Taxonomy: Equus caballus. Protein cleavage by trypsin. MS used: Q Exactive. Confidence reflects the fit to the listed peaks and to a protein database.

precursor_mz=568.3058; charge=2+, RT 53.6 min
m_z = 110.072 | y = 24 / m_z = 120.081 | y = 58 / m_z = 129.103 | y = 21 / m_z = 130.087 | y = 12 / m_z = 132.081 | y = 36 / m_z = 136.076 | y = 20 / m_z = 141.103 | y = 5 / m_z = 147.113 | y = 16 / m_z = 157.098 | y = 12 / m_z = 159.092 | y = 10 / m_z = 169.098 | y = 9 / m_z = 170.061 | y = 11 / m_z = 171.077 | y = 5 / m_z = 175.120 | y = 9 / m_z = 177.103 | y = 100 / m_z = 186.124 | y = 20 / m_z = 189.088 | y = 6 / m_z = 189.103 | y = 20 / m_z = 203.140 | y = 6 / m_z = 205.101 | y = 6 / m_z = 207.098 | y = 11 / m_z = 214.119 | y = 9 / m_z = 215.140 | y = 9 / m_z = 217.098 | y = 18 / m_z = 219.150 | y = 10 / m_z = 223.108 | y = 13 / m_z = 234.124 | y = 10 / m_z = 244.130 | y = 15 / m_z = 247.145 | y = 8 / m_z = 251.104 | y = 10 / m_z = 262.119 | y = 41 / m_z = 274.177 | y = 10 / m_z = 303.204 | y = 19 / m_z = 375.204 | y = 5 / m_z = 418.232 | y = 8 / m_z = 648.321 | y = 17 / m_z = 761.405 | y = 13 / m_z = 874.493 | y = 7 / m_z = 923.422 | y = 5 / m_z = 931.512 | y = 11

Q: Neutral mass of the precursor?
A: From (m/z − 1.00728) × 2 we get 1134.597 Da.

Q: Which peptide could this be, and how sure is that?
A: [Carbamidomethyl]-FGLLTEDGVK
Confidence in the match: 85%
Close rivals: nothing close

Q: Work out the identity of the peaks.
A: {"120.081": "F immonium", "129.103": "y1-H2O", "130.087": "y1-NH3", "147.113": "y1", "157.098": "internal GV", "177.103": "a1", "205.101": "b1", "215.140": "internal LT", "234.124": "a2", "262.119": "b2", "303.204": "y3", "375.204": "b3", "418.232": "y4", "648.321": "y6", "761.405": "y7", "874.493": "y8", "931.512": "y9"}

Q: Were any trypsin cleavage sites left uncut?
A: None present.

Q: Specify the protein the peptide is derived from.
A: C4a anaphylatoxin (LOC100059239, A0A9L0R7H5), residues 284 to 293.

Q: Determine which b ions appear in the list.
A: b1, b2 and b3.